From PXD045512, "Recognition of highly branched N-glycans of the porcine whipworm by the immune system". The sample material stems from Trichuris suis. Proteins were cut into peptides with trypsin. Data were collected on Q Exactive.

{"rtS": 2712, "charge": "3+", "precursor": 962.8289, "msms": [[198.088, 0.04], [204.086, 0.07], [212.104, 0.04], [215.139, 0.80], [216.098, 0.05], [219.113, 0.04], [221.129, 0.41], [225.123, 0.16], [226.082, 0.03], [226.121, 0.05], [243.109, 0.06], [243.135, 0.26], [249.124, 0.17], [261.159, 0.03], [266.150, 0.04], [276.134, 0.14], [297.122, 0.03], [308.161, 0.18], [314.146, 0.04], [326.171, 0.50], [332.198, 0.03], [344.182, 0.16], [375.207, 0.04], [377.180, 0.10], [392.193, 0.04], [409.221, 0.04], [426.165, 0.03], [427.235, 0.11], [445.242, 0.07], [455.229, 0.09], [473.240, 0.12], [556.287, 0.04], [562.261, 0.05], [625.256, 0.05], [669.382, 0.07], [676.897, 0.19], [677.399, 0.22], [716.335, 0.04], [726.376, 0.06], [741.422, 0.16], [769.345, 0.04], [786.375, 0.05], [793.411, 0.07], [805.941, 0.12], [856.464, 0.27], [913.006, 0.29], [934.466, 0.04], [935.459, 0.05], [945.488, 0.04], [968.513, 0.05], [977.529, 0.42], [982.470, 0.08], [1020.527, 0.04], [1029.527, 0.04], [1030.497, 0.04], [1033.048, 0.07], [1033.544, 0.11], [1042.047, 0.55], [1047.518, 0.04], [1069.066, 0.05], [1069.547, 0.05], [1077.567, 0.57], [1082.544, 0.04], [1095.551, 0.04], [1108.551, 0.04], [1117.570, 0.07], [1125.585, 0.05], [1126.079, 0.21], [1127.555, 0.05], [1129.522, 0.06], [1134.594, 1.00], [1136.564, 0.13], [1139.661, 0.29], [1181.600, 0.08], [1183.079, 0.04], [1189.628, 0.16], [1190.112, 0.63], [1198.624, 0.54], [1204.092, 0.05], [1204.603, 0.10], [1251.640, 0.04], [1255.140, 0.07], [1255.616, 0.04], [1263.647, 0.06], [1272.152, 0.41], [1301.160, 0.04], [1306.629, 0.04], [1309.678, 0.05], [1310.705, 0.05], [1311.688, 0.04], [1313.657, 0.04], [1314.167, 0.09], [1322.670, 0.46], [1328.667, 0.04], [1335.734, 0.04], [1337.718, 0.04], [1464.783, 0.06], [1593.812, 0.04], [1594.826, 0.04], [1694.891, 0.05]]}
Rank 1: EITFQNAEELTEEGRPFLILFYAR
Match confidence: confident, 99%
Not ruled out: none found
Mods: none | Monoisotopic mass: 2885.4600 Da | Share of listed intensity explained: 75% | Measured neutral mass: 2885.465 Da
Fragment annotation: 409.22 y3+, 556.29 y4+, 1139.66 y9+, 676.90 y11++, 741.42 y12++, 805.94 y13++, 856.46 y14++, 913.01 y15++, 977.53 y16++, 1042.05 y17++, 1077.57 y18++, 1134.59 y19++, 1198.62 y20++, 1272.15 y21++, 1322.67 y22++, 243.14 b2+, 344.18 b3+, 392.19 y3-NH3+, 1694.89 y14-NH3+, 968.51 y16-H2O++, 1033.05 y17-H2O++, 1033.54 y17-NH3++, 1069.07 y18-NH3++, 1125.59 y19-H2O++, 1126.08 y19-NH3++, 1190.11 y20-NH3++, 1263.65 y21-NH3++, 1314.17 y22-NH3++, 225.12 b2-H2O+, 326.17 b3-H2O+, 473.24 b4-H2O+, 786.38 b7-H2O+, 215.14 a2+, 221.13 int(TF-CO), 243.11 int(QN), 249.12 int(TF), 261.16 int(FL), 276.13 int(FQ), 314.15 int(QNA), 377.18 int(TFQ), 677.40 y11++ iso1